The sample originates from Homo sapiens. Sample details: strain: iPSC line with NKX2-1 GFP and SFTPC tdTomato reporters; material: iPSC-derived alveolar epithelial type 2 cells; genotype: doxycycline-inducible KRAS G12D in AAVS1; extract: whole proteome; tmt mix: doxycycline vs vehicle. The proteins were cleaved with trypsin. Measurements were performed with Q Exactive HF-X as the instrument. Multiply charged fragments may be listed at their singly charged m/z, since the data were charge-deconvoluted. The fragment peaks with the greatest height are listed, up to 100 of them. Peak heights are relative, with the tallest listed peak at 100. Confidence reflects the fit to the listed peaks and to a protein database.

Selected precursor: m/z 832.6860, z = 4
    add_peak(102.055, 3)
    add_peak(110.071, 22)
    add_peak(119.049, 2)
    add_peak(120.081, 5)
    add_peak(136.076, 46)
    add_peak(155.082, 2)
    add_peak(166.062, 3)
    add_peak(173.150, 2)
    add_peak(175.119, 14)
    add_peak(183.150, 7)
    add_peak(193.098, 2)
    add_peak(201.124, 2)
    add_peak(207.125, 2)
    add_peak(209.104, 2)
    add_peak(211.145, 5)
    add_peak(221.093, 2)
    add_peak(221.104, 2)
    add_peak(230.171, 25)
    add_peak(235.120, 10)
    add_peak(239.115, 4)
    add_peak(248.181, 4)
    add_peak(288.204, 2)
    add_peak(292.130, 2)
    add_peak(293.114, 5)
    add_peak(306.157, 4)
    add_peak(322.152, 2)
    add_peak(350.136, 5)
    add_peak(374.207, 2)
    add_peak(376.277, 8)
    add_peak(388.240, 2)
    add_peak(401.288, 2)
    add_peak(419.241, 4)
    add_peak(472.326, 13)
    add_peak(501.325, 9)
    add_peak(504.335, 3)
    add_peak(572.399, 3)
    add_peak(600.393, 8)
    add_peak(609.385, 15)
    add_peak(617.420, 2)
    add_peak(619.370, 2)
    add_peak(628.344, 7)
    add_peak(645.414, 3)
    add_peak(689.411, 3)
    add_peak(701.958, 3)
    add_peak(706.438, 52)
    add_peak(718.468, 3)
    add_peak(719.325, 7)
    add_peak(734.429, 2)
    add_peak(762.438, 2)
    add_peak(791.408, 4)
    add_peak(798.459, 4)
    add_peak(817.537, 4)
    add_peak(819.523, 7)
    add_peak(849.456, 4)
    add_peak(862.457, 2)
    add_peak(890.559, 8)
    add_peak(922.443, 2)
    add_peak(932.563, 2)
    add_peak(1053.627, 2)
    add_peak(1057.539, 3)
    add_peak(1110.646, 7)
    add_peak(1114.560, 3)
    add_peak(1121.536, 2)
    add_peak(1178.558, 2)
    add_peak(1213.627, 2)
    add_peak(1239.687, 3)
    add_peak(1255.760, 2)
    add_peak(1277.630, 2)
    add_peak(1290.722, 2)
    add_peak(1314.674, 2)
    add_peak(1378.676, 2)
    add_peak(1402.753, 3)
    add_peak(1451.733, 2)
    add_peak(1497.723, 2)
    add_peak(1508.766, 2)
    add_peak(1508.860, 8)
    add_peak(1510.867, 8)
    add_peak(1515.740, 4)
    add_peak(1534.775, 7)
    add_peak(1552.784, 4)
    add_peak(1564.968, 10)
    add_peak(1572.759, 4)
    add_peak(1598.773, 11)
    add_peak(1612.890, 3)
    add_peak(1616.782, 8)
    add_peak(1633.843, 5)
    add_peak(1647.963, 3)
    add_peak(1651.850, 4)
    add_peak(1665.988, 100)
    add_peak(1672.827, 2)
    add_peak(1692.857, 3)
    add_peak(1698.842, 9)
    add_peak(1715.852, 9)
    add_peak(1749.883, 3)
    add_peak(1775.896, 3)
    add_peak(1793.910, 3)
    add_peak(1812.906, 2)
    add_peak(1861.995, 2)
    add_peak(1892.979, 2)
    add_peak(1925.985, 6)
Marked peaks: 175.119 -> y1 +R | 288.204 -> y2 +L | 401.288 -> y3 +I | 472.326 -> y4 +A | 609.385 -> y5 +H | 706.438 -> y6 +P | 819.523 -> y7 +L | 890.559 -> y8 +A | 1053.627 -> y9 +Y | 1110.646 -> y10 +G | 1239.687 -> y11 +E | 1402.753 -> y12 +Y | 1612.890 -> y14 +PI | 388.240 -> b2 +(+229.16)-TG | 501.325 -> b3 +I | 600.393 -> b4 +V | 862.457 -> b6 +M(+15.99)D | 1121.536 -> b9 +SGD | 1178.558 -> b10 +G | 1277.630 -> b11 +V | 1378.676 -> b12 +T | 1515.740 -> b13 +H | 1616.782 -> b14 +T | 1715.852 -> b15 +V | 1812.906 -> b16 +P | 1925.985 -> b17 +I | 689.411 -> y6-NH3 | 798.459 -> b6-CH4SO | 1057.539 -> b9-CH4SO | 1114.560 -> b10-CH4SO | 1213.627 -> b11-CH4SO | 1314.674 -> b12-CH4SO | 1451.733 -> b13-CH4SO | 1497.723 -> b13-H2O | 1552.784 -> b14-CH4SO | 1598.773 -> b14-H2O | 1651.850 -> b15-CH4SO | 1861.995 -> b17-CH4SO | 572.399 -> a4 | 183.150 -> internal-PI-CO | 193.098 -> internal-GY-CO | 201.124 -> internal-VT | 207.125 -> internal-PH-CO | 209.104 -> internal-HA | 211.145 -> internal-PI | 221.093 -> internal-GY | 221.104 -> internal-TH-H2O | 235.120 -> internal-PH | 239.115 -> internal-TH | 292.130 -> internal-GYA | 293.114 -> internal-YE | 306.157 -> internal-PHA | 350.136 -> internal-YEG | 374.207 -> internal-PIY | 419.241 -> internal-ALPH | 102.055 -> imm. E | 110.071 -> imm. H | 136.076 -> imm. Y | 230.171 -> whole tag
Proposed peptides:
1. (+229.16)-TGIVM(+15.99)DSGDGVTHTVPIYEGYALPHAILR (confidence 0.99)
PTMs: a TMT 6/10/11-plex tag on the N-terminus and oxidation on M5 | Matched intensity: 61% | Bond coverage: 24 of 28 | Precursor neutral mass: 3326.715 Da | Stretches of unproven order: T1-G2, M5-D6, S7-D9